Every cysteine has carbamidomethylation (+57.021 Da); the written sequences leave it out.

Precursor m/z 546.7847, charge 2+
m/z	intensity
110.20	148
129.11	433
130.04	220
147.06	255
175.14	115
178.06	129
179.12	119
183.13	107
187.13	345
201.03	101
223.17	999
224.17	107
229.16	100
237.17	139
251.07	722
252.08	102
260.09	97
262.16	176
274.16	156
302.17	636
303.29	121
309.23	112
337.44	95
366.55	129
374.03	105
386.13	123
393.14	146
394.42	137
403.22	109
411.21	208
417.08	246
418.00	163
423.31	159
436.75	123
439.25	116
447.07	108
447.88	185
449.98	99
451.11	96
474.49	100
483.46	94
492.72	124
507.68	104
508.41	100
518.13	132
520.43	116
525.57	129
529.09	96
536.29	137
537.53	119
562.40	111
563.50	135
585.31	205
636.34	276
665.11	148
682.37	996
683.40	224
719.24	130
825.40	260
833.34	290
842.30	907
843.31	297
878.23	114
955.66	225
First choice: HICPPNNLK, probability 99%
PTMs: only the fixed ones | Chemical formula: C47H77N15O13S | Theoretical neutral mass: 1091.5546 Da | Intensity explained: 46% | Bond coverage: 6 of 8 | Precursor neutral mass: 1091.555 Da | Stretches of unproven order: H1-I2, P5-N6
Fragment assignments: a2 at 223.17 | y6 at 682.37 | y7 at 842.30 | b2 at 251.07 | y1-H2O at 129.11 | y7 iso1 at 843.31 | b7 at 833.34 | y7-NH3 at 825.40 | y1 at 147.06 | y6 iso1 at 683.40 | b3 at 411.21 | y5 at 585.31 | b3-H2O at 393.14 | b6 at 719.24 | y2 at 260.09

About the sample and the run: The sample was obtained from Plasmodium berghei anka. Fragment m/z values are accurate only to about 0.5.